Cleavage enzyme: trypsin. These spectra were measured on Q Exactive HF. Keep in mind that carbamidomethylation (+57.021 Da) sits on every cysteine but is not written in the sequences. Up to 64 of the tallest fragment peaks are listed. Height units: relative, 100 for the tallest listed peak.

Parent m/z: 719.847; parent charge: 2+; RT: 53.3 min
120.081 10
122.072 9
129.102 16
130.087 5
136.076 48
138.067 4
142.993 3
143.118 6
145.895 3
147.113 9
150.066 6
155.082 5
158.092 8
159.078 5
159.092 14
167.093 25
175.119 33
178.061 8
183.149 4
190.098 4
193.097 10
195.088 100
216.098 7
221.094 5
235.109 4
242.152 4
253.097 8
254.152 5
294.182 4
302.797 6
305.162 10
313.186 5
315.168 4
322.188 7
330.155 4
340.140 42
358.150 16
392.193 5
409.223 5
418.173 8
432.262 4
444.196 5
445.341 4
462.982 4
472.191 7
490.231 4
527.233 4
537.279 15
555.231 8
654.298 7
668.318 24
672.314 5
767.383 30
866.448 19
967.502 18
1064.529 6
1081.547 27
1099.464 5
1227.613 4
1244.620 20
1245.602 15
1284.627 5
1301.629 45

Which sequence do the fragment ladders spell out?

At charge 2+, a precursor m/z of 719.847 gives a neutral mass of 1437.679 Da.

The y series is read from the C-terminus and starts from water plus a proton (19.018):
y1 175.119: +156.101 = R
y2 322.188: +147.069 = F
y3 409.223: +87.035 = S
y? 537.279: +128.056 = possibly Q, or A + G
y? 668.318: +131.039 = M
y? 767.383: +99.065 = V
y? 866.448: +99.065 = V
y? 967.502: +101.054 = T
y? 1081.547: +114.045 = N
y? 1244.620: +163.073 = Y
y? 1301.629: +57.009 = G
Mass difference, last y ion to MH+: 137.06 = H

b-ion ladder, read starting at the N-terminus, from a single proton (1.007):
b2 195.088: +194.081 = possibly G + H
b3 358.150: +163.062 = Y
b4 472.191: +114.041 = N
b6 672.314: +200.123 = possibly L/I + S, or T + V

These singly charged ions give only part of the sequence: HGYNTVVM{128.056}SFR.

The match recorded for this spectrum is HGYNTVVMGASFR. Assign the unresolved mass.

The gap of 128.056 is GA, calculated 128.059.
The peptide's calculated mass is 1437.682 Da.

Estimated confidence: secure, 99%
Ions assigned:
b2	195.088
Imm-Y	136.076
y12	1301.629
b3-H2O	340.140
y1	175.119
y7	767.383
y10	1081.547
a2	167.093
y6	668.318
y11	1244.620
y8	866.448
y9	967.502
b3	358.150
y5	537.279
int(GY-CO)	193.097
Imm-F	120.081
y2-NH3	305.162
b5-H2O	555.231
y1-NH3	158.092
b4	472.191
y2	322.188
int(NT)	216.098
b6-H2O	654.298
y10-NH3	1064.529
a4	444.196
y3-NH3	392.193
y3	409.223
int(GY)	221.094
int(AS)	159.078
b6	672.314
a3	330.155
int(SF)	235.109
int(NTV)	315.168